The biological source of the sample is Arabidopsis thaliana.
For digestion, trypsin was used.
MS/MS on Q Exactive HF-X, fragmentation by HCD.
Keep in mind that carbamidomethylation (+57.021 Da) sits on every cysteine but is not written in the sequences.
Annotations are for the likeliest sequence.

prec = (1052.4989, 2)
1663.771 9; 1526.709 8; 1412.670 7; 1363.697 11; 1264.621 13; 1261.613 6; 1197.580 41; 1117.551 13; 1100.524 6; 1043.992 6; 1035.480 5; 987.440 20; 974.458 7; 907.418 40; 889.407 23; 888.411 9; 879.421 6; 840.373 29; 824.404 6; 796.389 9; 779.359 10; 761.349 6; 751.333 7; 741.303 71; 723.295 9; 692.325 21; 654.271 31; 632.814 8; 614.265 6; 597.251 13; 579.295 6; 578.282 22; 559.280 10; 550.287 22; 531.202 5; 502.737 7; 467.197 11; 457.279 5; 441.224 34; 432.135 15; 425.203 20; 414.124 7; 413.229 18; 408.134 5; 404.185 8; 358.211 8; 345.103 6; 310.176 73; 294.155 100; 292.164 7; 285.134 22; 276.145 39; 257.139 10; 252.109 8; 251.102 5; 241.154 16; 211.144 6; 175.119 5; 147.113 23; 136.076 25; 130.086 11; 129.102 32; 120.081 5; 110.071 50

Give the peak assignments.
y1 +K at 147.113; y2 +Y at 310.176; y3 +D at 425.203; y5 +GD at 597.251; y6 +G at 654.271; y7 +S at 741.303; y8 +V at 840.373; y9 +F at 987.440; y10 +L at 1100.524; y11 +P at 1197.580; y13 +SQ at 1412.670; y14 +N at 1526.709; y15 +H at 1663.771; y17++ +HF at 974.458; b3 +GVH at 294.155; b4 +F at 441.224; b5 +H at 578.282; b6 +N at 692.325; b7 +S at 779.359; b8 +Q at 907.418; b9++ +P at 502.737; b10 +L at 1117.551; b10++ at 559.280; b11 +F at 1264.621; b11++ at 632.814; b12 +V at 1363.697; y1-NH3 at 130.086; y2-H2O at 292.164; y7-H2O at 723.295; b3-H2O at 276.145; b7-H2O at 761.349; b8-H2O at 889.407; a2 at 129.102; a4 at 413.229; a5 at 550.287; a8 at 879.421; p-NH3++ at 1043.992; internal-PL at 211.144; internal-HN at 252.109; internal-HF-CO at 257.139; internal-HF at 285.134; internal-GGDD at 345.103; internal-PLF at 358.211; internal-PLFV at 457.279; internal-HNSQ at 467.197; imm H at 110.071; imm F at 120.081; imm Y at 136.076

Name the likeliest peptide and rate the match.
GVHFHNSQPLFVSGGDDYK
Posterior probability: 0.99
Other contenders: -

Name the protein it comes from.
Coatomer subunit alpha-1 (At1g62020, Q94A40), residues 56 to 74 (shared; other genes: 5).

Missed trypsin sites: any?
None present.

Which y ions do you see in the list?
y1, y2, y3, y5, y6, y7, y8, y9, y10, y11, y13, y14, y15 and y17.